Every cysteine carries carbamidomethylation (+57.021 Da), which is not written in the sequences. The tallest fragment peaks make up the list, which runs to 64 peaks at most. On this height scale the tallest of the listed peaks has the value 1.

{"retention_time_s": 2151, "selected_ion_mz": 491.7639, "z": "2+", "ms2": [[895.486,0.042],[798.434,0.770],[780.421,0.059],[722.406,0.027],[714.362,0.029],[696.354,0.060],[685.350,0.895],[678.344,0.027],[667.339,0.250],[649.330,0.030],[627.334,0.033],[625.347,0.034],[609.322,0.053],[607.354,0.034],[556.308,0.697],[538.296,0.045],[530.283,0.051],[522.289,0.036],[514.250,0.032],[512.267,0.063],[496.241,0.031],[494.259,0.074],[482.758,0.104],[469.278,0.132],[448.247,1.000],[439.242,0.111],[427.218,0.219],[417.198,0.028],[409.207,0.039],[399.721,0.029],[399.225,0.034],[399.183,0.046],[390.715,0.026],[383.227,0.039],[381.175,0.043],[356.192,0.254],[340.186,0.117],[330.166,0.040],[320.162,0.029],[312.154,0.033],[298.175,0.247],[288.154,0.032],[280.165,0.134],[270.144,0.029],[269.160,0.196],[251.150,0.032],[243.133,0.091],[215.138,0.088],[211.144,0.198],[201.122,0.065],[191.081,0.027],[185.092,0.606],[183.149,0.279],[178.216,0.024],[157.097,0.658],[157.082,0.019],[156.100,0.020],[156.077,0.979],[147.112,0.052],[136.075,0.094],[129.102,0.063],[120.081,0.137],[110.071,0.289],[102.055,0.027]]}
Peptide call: SPLESLSLH
ID confidence: firm
Runners-up: none close
Formula: C43H71N11O15 | Calculated monoisotopic mass: 981.5131 Da | Precursor error: +0.1 ppm | Share of listed intensity explained: 91% | Bond coverage: 8 of 8 | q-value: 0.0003 | Measured neutral mass: 981.513 Da | Peptide ends: one end was not made by the enzyme | Residues the ladder does not order: none
Annotation:
- 448.247: y(8)^2
- 156.077: y(1)
- 685.350: y(6)
- 798.434: y(7)
- 556.308: y(5)
- 157.097: a(2)
- 185.092: b(2)
- 110.071: imm. H
- 183.149: int. PL-CO
- 356.192: y(3)
- 667.339: y(6)-H2O
- 298.175: b(3)
- 427.218: b(4)
- 211.144: int. PL
- 269.160: y(2)
- 280.165: b(3)-H2O
- 469.278: y(4)
- 340.186: int. PLE
- 439.242: y(8)-H2O^2
- 482.758: precursor-H2O^2
- 243.133: int. LE
- 215.138: int. LE-CO
- 201.122: int. SL
- 696.354: b(7)-H2O
- 780.421: y(7)-H2O
- 609.322: b(6)-H2O
- 538.296: y(5)-H2O
- 895.486: y(8)
- 330.166: int. LES
- 409.207: b(4)-H2O
- 399.225: a(4)
- 312.154: int. LES-H2O
- 627.334: b(6)
- 514.250: b(5)
- 251.150: y(2)-H2O
- 288.154: int. SLS
- 496.241: b(5)-H2O
- 714.362: b(7)
- 270.144: int. SLS-H2O
- 399.721: y(7)^2
- 417.198: int. ESLS
- 102.055: imm. E
- 390.715: y(7)-H2O^2
- 157.082: y(1) iso1

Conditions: The sample: run type: standard; material: synthetic tryptic peptide pool. Fragmentation was carried out by HCD, with Orbitrap Fusion ETD as the instrument. The sample consists of synthetic peptides.